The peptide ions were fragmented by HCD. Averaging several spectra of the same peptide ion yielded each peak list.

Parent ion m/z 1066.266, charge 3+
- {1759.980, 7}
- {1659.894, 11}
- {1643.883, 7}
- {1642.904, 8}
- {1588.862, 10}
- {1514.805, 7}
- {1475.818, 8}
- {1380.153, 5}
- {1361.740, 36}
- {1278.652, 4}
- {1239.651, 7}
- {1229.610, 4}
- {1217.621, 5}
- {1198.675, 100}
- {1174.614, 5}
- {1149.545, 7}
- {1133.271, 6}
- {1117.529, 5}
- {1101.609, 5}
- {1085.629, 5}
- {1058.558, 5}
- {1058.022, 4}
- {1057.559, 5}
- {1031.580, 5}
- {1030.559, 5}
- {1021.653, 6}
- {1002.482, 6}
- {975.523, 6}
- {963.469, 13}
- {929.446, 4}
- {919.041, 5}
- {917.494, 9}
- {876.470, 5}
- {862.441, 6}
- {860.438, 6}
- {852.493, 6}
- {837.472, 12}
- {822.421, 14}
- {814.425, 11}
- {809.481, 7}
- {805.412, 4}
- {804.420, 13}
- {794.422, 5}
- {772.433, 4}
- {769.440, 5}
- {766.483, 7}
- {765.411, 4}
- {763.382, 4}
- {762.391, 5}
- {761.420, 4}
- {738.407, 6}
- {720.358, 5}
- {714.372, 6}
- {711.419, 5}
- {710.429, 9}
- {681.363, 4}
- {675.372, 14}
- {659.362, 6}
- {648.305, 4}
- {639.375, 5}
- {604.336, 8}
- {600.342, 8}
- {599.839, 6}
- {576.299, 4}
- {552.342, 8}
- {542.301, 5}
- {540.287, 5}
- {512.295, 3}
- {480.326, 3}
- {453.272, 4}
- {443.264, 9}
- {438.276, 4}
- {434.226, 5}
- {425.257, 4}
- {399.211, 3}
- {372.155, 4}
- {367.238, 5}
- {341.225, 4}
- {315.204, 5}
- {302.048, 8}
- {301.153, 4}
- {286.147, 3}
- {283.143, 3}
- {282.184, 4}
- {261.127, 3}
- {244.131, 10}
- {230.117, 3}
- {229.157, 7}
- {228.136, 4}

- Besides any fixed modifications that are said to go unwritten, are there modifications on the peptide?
  No reportable modification.

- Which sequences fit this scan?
  * VSKQPVAVIVTSGTAVANLYPALIEAGLTGEK (very strong, 99%)

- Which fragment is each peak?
    228.136 int. NL
  230.117 int. GTA
  261.127 int. YP
  282.184 int. PAL
  315.204 b(3)
  367.238 int. PVAV
  425.257 b(4)-18
  434.226 y(4)
  443.264 b(4)
  453.272 b(9)-17^2
  480.326 int. PVAVI
  542.301 y(11)-18^2
  599.839 y(12)^2
  600.342 y(12)^2 isotope
  604.336 y(6)
  639.375 b(6)
  675.372 y(7)
  681.363 y(13)^2
  710.429 b(7)
  711.419 b(15)-17^2
  769.440 b(16)^2
  804.420 y(8)
  805.412 y(8) isotope
  809.481 b(8)
  917.494 y(9)
  1021.653 b(10)
  1030.559 y(10)
  1031.580 y(10) isotope
  1101.609 y(11)
  1198.675 y(12)
  1361.740 y(13)
  1588.862 y(15)
  1642.904 y(16)-17
  1643.883 y(16)-17 isotope
  1659.894 y(16)

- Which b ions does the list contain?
  b3, b4, b6, b7, b8, b10 and b16.

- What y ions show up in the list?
  y4, y6, y7, y8, y9, y10, y11, y12, y13, y15 and y16.

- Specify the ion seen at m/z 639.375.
  That peak, m/z 639.375, is b(6): the first 6 residues (VSKQPV), charge 1+.

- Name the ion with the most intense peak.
  The peak at m/z 1198.675 belongs to y(12), i.e. the last 12 residues (PALIEAGLTGEK), charge 1+.